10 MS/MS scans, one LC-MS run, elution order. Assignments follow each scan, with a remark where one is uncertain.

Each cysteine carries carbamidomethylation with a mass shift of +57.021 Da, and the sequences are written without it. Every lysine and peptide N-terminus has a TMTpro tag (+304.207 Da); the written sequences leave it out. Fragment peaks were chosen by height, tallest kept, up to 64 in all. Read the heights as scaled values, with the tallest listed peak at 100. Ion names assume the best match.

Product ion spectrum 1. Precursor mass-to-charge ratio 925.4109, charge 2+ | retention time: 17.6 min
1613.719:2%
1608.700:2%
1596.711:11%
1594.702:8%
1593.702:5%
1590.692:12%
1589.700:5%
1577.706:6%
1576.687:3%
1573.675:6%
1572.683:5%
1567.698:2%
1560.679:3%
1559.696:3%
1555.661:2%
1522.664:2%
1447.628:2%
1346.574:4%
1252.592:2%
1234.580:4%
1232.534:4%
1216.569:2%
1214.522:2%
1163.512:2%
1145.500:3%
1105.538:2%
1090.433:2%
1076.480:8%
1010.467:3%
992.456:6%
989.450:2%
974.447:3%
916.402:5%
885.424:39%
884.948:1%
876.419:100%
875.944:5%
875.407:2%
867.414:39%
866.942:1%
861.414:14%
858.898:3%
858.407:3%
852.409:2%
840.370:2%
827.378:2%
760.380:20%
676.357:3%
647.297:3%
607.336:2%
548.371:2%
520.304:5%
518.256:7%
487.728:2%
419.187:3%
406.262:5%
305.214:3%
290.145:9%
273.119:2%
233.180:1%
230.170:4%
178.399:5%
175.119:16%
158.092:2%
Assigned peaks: {"y1": 175.119, "y2": 290.145, "y3": 419.187, "y4": 518.256, "y5": 647.297, "y6": 760.380, "y7": 875.407, "y8": 989.450, "y9": 1076.480, "b1": 406.262, "b2": 520.304, "b3": 607.336, "b7": 1090.433, "b11": 1560.679, "y1-NH3": 158.092, "y2-NH3": 273.119, "y10-H3PO4": 1145.500, "y11-H3PO4": 1232.534, "y12-H3PO4": 1346.574, "b4-H3PO4": 676.357, "b7-H3PO4": 992.456, "b8-H3PO4": 1105.538, "b9-H3PO4": 1234.580, "precursor-H3PO4²⁺": 876.419, "precursor-H2O²⁺": 916.402, "tag ion": 305.214}
Candidate sequences: {"TNSS(ph)SNDLEVEDR": 0.85, "TNS(ph)SSNDLEVEDR": 0.10}
The fragments leave the site open.
PTMs: phosphorylation on S4
Matched intensity: 51%
Cleavages seen: 12 of 12
Observed mass: 1848.807 Da
Stretches of unproven order: none

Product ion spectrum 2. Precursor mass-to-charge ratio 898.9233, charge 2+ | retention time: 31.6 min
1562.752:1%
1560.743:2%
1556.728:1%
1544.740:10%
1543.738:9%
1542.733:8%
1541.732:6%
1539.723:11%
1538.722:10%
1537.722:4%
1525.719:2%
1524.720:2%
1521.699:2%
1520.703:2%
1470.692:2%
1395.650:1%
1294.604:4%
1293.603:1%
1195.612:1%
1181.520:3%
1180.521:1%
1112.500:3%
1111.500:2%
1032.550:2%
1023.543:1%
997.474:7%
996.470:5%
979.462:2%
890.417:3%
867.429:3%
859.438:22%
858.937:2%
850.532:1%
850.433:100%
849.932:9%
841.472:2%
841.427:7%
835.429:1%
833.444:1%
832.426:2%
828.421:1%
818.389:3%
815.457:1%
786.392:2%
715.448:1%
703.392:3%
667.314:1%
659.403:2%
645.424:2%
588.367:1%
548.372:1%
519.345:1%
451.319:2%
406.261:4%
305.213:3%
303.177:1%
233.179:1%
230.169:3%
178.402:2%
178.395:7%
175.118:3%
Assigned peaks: {"y1": 175.118, "y2": 303.177, "y5": 667.314, "y7": 867.429, "y8": 996.470, "y9": 1111.500, "b1": 406.261, "b2": 519.345, "y10-H3PO4": 1180.521, "b3-H3PO4": 588.367, "b4-H3PO4": 703.392, "b7-H3PO4": 1032.550, "b8-H3PO4": 1195.612, "precursor-H3PO4²⁺": 849.932, "tag ion": 305.213}
Candidate sequences: {"TLS(ph)DESIYNSQR": 0.99}
PTMs: phosphorylation on S3
Matched intensity: 13%
Cleavages seen: 8 of 11
Observed mass: 1795.832 Da
Stretches of unproven order: S6-I7, Y8-S10

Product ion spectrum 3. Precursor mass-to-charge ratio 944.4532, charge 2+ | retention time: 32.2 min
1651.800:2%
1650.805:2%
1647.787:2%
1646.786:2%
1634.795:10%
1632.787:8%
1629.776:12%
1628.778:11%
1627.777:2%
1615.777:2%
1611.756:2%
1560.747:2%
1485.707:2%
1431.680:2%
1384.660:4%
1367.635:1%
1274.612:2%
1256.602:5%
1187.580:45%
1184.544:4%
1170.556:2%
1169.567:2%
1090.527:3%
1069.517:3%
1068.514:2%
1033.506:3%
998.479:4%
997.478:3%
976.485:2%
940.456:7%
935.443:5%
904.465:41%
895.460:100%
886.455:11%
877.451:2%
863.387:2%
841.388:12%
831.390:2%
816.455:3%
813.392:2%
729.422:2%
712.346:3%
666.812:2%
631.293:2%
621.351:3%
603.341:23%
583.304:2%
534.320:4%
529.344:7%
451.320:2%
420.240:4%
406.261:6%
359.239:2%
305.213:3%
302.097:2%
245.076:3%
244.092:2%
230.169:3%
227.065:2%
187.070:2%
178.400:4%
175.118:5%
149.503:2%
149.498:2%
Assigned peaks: {"y1": 175.118, "y3": 359.239, "y5": 529.344, "y7": 729.422, "y8": 816.455, "y9": 976.485, "y10": 1033.506, "y11": 1090.527, "y12": 1187.580, "b1": 406.261, "b2": 534.320, "y12-H2O": 1169.567, "y12-NH3": 1170.556, "y13-H3PO4": 1256.602, "y14-H3PO4": 1384.660, "b3-H3PO4": 603.341, "b12-H3PO4": 1431.680, "precursor-H3PO4²⁺": 895.460, "precursor-H2O²⁺": 935.443, "tag ion": 305.213}
Candidate sequences: {"TQS(ph)PGGCSAEAVLAR": 0.99}
PTMs: phosphorylation on S3
Matched intensity: 54%
Cleavages seen: 11 of 14
Observed mass: 1886.892 Da
Stretches of unproven order: A9-E10, A11-V12, L13-A14

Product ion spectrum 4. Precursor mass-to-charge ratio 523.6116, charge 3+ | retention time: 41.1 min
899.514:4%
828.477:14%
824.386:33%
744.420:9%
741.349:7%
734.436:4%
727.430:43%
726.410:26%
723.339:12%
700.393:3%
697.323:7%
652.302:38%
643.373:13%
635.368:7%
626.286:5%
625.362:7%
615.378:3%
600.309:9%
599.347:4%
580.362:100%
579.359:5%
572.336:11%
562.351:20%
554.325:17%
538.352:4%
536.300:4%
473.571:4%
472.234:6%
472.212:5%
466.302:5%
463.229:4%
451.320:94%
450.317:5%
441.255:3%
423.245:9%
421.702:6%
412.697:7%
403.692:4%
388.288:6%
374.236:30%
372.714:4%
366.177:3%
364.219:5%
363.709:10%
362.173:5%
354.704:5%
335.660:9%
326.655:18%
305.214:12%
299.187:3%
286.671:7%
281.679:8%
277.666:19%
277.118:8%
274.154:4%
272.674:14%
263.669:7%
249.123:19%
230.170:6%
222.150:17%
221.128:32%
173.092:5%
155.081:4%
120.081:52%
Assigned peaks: {"y1": 451.320, "y2": 580.362, "y3": 727.430, "y3²⁺": 364.219, "y4": 828.477, "y5": 899.514, "b1": 472.212, "b4": 741.349, "y2-H2O": 562.351, "y2-H2O²⁺": 281.679, "y5-H2O²⁺": 441.255, "b3-H3PO4": 572.336, "b3-H2O": 652.302, "b4-H3PO4": 643.373, "b4-H2O": 723.339, "b5-H3PO4": 744.420, "b5-H2O": 824.386, "internal TA-H2O": 155.081, "internal TA": 173.092, "internal TF-CO": 221.128, "internal TF": 249.123, "internal FE": 277.118, "immonium F": 120.081, "tag ion": 305.214}
Candidate sequences: {"S(ph)PTATFEK": 0.99}
PTMs: phosphorylation on S1
Matched intensity: 63%
Cleavages seen: 6 of 7
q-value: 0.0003
Observed mass: 1567.813 Da
Stretches of unproven order: P2-T3

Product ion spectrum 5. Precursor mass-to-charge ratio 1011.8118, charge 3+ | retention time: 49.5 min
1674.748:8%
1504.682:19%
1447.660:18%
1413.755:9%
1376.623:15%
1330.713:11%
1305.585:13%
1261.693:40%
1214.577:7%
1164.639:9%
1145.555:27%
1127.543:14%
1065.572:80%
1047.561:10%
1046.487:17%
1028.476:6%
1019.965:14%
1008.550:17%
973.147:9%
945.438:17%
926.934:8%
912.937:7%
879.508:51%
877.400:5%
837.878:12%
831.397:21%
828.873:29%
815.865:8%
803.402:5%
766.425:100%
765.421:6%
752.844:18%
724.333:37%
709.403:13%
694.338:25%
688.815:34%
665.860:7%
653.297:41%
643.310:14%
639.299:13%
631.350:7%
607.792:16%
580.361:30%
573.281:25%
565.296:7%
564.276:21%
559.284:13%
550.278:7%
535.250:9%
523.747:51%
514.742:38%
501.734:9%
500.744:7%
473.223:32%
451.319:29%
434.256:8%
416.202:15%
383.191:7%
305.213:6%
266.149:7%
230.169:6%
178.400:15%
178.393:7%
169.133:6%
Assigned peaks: {"y1": 451.319, "y2": 580.361, "y3": 709.403, "y4": 766.425, "y5": 879.508, "y6": 1008.550, "y7": 1065.572, "y8": 1164.639, "y9": 1261.693, "y9²⁺": 631.350, "b1": 434.256, "b2": 565.296, "b3": 694.338, "b4": 831.397, "b4²⁺": 416.202, "b5": 945.438, "b5²⁺": 473.223, "b6": 1046.487, "b6²⁺": 523.747, "b7": 1145.555, "b7²⁺": 573.281, "b8": 1305.585, "b8²⁺": 653.297, "b9": 1376.623, "b9²⁺": 688.815, "b10": 1447.660, "b10²⁺": 724.333, "b11": 1504.682, "b11²⁺": 752.844, "y7-H2O": 1047.561, "y10-H3PO4": 1330.713, "y10-H3PO4²⁺": 665.860, "b6-H2O": 1028.476, "b6-H2O²⁺": 514.742, "b7-H2O": 1127.543, "b7-H2O²⁺": 564.276, "b13-H3PO4": 1674.748, "b13-H3PO4²⁺": 837.878, "a4": 803.402, "internal PVGE": 383.191, "tag ion": 305.213}
Candidate sequences: {"EMEHNTVCAAGTS(ph)PVGEIGEEK": 0.98}
PTMs: phosphorylation on S13
Matched intensity: 81%
Cleavages seen: 20 of 21
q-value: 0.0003
Observed mass: 3032.414 Da
Stretches of unproven order: T12-S13

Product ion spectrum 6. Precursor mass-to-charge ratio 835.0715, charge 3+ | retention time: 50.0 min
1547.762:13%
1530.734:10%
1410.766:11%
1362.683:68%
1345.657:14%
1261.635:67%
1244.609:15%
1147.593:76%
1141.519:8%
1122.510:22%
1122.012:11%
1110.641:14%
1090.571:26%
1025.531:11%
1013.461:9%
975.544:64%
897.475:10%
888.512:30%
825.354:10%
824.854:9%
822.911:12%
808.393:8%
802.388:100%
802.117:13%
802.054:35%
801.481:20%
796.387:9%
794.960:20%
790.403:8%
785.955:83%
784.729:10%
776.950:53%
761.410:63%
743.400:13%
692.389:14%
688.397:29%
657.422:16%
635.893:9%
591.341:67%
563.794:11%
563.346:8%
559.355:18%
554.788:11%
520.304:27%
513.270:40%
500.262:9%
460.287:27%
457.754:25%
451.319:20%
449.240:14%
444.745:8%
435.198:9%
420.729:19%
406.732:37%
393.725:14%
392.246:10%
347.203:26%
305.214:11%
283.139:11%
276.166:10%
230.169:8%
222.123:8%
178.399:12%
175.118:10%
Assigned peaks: {"y1": 175.118, "y2": 276.166, "y3": 347.203, "y4": 460.287, "y5": 559.355, "y6": 688.397, "y7": 801.481, "y8": 888.512, "y9": 975.544, "y10": 1090.571, "y11": 1147.593, "y12": 1261.635, "y13": 1362.683, "y15": 1547.762, "y16²⁺": 822.911, "b1": 392.246, "b2": 520.304, "b3": 591.341, "b4": 692.389, "b7": 1013.461, "b8": 1141.519, "y12-NH3": 1244.609, "y13-NH3": 1345.657, "y15-NH3": 1530.734, "b5-H3PO4": 761.410, "a3": 563.346, "internal PGQ": 283.139, "tag ion": 305.214}
Candidate sequences: {"SQATS(ph)PGQTNGDSSLEVLATR": 0.99}
PTMs: phosphorylation on S5
Matched intensity: 51%
Cleavages seen: 20 of 20
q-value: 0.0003
Observed mass: 2502.193 Da
Stretches of unproven order: none

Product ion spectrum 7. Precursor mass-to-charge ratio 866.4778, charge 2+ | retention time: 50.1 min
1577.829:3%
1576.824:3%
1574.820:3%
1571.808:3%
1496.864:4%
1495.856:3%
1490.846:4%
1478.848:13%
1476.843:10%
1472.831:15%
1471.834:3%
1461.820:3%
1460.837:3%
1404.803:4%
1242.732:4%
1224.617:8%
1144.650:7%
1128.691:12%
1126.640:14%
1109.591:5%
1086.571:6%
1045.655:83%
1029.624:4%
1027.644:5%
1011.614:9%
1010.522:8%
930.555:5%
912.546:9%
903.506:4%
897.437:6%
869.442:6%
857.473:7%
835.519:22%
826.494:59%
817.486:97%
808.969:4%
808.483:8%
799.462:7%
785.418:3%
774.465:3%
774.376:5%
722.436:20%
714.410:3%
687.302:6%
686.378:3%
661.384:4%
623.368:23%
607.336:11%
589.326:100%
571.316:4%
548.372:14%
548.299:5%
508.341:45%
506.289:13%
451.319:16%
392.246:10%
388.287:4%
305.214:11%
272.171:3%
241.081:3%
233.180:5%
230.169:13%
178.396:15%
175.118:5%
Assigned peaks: {"y1": 451.319, "y2": 508.341, "y3": 623.368, "y4": 722.436, "y5": 835.519, "y7": 1045.655, "b1": 392.246, "b2": 506.289, "b3": 687.302, "b5": 897.437, "b6": 1010.522, "b7": 1109.591, "b8": 1224.617, "y7-H2O": 1027.644, "y8-H3PO4": 1128.691, "y9-H3PO4": 1242.732, "b3-H3PO4": 589.326, "b4-H3PO4": 686.378, "b5-H3PO4": 799.462, "b6-H3PO4": 912.546, "b7-H3PO4": 1011.614, "b8-H3PO4": 1126.640, "a5": 869.442, "precursor-H3PO4²⁺": 817.486, "precursor-H2O²⁺": 857.473, "tag ion": 305.214}
Candidate sequences: {"SNT(ph)PILVDGK": 0.99}
PTMs: phosphorylation on T3
Matched intensity: 67%
Cleavages seen: 8 of 9
Observed mass: 1730.941 Da
Stretches of unproven order: P4-I5

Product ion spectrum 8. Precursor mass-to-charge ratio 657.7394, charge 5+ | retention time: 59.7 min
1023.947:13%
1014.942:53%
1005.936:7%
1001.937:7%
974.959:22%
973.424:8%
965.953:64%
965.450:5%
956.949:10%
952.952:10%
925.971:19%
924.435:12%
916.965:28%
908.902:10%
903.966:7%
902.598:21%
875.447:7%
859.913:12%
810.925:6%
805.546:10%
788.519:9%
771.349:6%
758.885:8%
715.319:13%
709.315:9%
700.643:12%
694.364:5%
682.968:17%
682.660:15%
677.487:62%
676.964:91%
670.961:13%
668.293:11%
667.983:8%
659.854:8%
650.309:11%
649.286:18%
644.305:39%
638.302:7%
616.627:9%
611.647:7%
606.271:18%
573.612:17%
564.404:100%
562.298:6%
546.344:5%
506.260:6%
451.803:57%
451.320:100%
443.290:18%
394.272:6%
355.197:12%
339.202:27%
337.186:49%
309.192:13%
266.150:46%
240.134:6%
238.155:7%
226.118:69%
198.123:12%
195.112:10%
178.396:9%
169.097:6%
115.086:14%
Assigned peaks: {"y1": 451.320, "y2": 564.404, "y3": 677.487, "y4": 805.546, "y5": 902.598, "y5²⁺": 451.803, "b5²⁺": 659.854, "b9²⁺": 908.902, "b9³⁺": 606.271, "b10²⁺": 973.424, "b10³⁺": 649.286, "b11²⁺": 1023.947, "b11³⁺": 682.968, "b12³⁺": 715.319, "b14³⁺": 771.349, "y4-NH3": 788.519, "y5-NH3²⁺": 443.290, "b4-H3PO4²⁺": 546.344, "b6-H3PO4²⁺": 694.364, "b7-H3PO4²⁺": 758.885, "b9-H3PO4²⁺": 859.913, "b10-H3PO4²⁺": 924.435, "b11-H3PO4²⁺": 974.959, "b11-H2O²⁺": 1014.942, "internal PA": 169.097, "internal PP": 195.112, "internal PQ-CO": 198.123, "internal PQ": 226.118, "internal PAA": 240.134, "internal PPA": 266.150, "internal PPAA": 337.186, "internal PQL": 339.202, "internal PPAAPQ": 562.298}
Candidate sequences: {"KRES(ph)ES(ph)ESDETPPAAPQLIK": 0.98}
PTMs: phosphorylation on S4 and phosphorylation on S6
Matched intensity: 63%
Cleavages seen: 11 of 19
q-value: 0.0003
Observed mass: 3283.661 Da
Stretches of unproven order: K1-E5, S6-D9, P13-A14

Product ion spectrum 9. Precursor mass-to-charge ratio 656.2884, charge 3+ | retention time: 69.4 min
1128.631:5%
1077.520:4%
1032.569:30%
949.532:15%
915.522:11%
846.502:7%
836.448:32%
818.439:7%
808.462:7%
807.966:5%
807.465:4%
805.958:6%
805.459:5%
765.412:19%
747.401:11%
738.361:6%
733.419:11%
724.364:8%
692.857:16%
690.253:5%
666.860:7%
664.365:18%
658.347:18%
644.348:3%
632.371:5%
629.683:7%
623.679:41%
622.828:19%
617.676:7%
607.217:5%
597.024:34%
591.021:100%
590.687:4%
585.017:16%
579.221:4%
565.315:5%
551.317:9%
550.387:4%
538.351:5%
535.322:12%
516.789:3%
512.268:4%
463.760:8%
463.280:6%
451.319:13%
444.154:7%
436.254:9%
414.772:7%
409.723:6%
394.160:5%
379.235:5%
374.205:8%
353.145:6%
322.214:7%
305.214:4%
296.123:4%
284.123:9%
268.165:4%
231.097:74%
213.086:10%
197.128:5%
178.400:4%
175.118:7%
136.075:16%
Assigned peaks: {"y2": 231.097, "y3": 394.160, "b1": 436.254, "b2": 535.322, "b3": 664.365, "b4": 765.412, "b5": 836.448, "b6": 949.532, "y2-H2O": 213.086, "y5-H2O": 607.217, "b4-H2O": 747.401, "b5-H2O": 818.439, "b7-H3PO4": 1032.569, "internal PDA": 284.123, "internal PDAC": 444.154, "immonium Y": 136.075, "tag ion": 305.214}
Candidate sequences: {"MVETALT(ph)PDACYPD": 0.99}
PTMs: phosphorylation on T7
Matched intensity: 37%
Cleavages seen: 8 of 13
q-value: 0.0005
Observed mass: 1965.843 Da
Stretches of unproven order: T7-C11, P13-D14

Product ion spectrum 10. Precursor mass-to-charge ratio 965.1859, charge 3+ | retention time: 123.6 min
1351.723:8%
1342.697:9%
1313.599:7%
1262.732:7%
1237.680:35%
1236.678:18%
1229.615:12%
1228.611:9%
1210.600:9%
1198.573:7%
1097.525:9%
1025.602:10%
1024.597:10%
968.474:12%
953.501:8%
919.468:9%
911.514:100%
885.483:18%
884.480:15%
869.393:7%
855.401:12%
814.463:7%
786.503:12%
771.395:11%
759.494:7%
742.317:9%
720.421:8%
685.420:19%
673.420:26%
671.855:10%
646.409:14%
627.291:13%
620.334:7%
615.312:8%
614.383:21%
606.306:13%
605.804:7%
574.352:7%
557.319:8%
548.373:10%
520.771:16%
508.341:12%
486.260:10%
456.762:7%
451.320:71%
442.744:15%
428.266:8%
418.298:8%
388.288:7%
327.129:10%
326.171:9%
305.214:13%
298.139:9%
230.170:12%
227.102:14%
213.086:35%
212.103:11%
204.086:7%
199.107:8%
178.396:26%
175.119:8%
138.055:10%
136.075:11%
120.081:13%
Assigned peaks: {"y1": 451.320, "y2": 614.383, "y3": 685.420, "y4": 814.463, "y5": 911.514, "y6": 1024.597, "y8": 1236.678, "b4": 771.395, "b5": 884.480, "b3-H3PO4": 574.352, "b4-H3PO4": 673.420, "b5-H3PO4": 786.503, "b6-H2O": 953.501, "b9-H2O": 1228.611, "internal PEA": 298.139, "internal PDI": 326.171, "internal NPD": 327.129, "immonium Y": 136.075, "tag ion": 305.214, "y6+i": 1025.602, "b9-H2O+i": 1229.615}
Candidate sequences: {"SLS(ph)VLSSSTIIANPDIPEAYK": 0.75, "S(ph)LSVLSSSTIIANPDIPEAYK": 0.20}
The fragments leave the site open.
Observed mass: 2892.536 Da

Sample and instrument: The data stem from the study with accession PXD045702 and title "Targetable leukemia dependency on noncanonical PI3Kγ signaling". Biological source: Homo sapiens. The study examines the dependency of acute leukemia cells on noncanonical PI3Kγ signaling, including PAK1 as a substrate, and the effects of the PI3Kγ inhibitor eganelisib. These runs are two injections of one TMTpro-18plex multiplexed phosphopeptide-enriched sample, so the conditions are mixed within each run. Conditions of this sample: extract: phosphopeptide enrichment (Fe-NTA). Proteolytic enzyme: trypsin. Instrument and fragmentation method: Orbitrap Fusion Lumos, HCD.